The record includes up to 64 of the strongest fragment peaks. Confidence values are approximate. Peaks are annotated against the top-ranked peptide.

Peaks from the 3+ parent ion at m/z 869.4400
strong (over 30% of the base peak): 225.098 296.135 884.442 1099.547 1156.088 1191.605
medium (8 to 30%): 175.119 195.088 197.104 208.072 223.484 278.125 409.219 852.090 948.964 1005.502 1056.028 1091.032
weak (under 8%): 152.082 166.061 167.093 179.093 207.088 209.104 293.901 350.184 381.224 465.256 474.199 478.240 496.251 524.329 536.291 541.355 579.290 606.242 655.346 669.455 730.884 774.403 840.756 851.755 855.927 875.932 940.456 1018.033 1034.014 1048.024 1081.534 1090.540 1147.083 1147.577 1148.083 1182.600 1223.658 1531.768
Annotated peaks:
* 175.119 = y1
* 541.355 = y4
* 669.455 = y5
* 730.884 = y13++
* 774.403 = y14++
* 855.927 = y15++
* 884.442 = y16++
* 948.964 = y17++
* 1005.502 = y18++
* 1056.028 = y19++
* 1099.547 = y20++
* 1156.088 = y21++
* 1191.605 = y22++
* 225.098 = b2
* 296.135 = b3
* 409.219 = b4
* 496.251 = b5
* 524.329 = y4-NH3
* 1223.658 = y11-NH3
* 875.932 = y16-NH3++
* 940.456 = y17-NH3++
* 1090.540 = y20-H2O++
* 1091.032 = y20-NH3++
* 1147.083 = y21-H2O++
* 1147.577 = y21-NH3++
* 1182.600 = y22-H2O++
* 207.088 = b2-H2O
* 278.125 = b3-H2O
* 478.240 = b5-H2O
* 579.290 = b6-H2O
* 197.104 = a2
* 381.224 = a4
* 209.104 = internal-HA
* 1148.083 = y21-NH3++ M+1
Proposed sequence: SHALSTIEGYSGYGAEQGEKPLRR
Match confidence: 0.99
Modifications: none
Elemental formula: C112H176N34O38
Matched intensity: 84%

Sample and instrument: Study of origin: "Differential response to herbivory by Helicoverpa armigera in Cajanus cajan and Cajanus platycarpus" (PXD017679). Species of origin: Cajanus cajan. Recorded for this sample: material: leaf. Proteins were subjected to digestion with trypsin. The peptides were measured on Q Exactive HF.